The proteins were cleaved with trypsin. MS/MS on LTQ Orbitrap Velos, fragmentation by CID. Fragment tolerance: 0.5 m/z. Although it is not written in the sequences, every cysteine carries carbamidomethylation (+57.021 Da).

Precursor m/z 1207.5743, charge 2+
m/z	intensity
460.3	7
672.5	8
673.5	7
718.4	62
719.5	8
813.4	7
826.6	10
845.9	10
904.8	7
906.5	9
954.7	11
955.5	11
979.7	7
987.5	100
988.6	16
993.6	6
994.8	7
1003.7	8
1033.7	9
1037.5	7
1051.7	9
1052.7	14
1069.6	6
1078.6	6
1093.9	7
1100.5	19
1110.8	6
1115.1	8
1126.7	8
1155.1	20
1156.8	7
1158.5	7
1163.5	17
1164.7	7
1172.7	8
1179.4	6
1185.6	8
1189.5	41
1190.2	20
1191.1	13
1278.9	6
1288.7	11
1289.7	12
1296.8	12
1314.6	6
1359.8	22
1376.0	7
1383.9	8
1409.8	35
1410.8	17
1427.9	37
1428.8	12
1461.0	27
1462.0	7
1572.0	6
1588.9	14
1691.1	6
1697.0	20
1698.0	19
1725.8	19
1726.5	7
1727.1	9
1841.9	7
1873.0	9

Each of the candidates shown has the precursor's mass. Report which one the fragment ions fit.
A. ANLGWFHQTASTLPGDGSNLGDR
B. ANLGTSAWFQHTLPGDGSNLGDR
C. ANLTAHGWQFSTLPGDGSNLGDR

A fits best.

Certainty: confident
Marked peaks: 987.5 (y10), 718.4 (y7), 1427.9 (b13), 1409.8 (b13-H2O), 1461.0 (y15), 1359.8 (y14), 1697.0 (b16), 1698.0 (b16 13C), 1100.5 (y11), 1725.8 (y17), 988.6 (y10 13C), 1588.9 (y16), 1428.8 (b13 13C), 1296.8 (b12-H2O), 954.7 (b8), 1288.7 (y13), 826.6 (b7), 1873.0 (y18), 719.5 (y7 13C), 1185.6 (a11), 1126.7 (b10), 672.5 (b6-NH3), 1115.1 (y21++), 460.3 (y4), 1037.5 (b9-H2O), 1462.0 (y15 13C), 1572.0 (y16-NH3), 1314.6 (b12)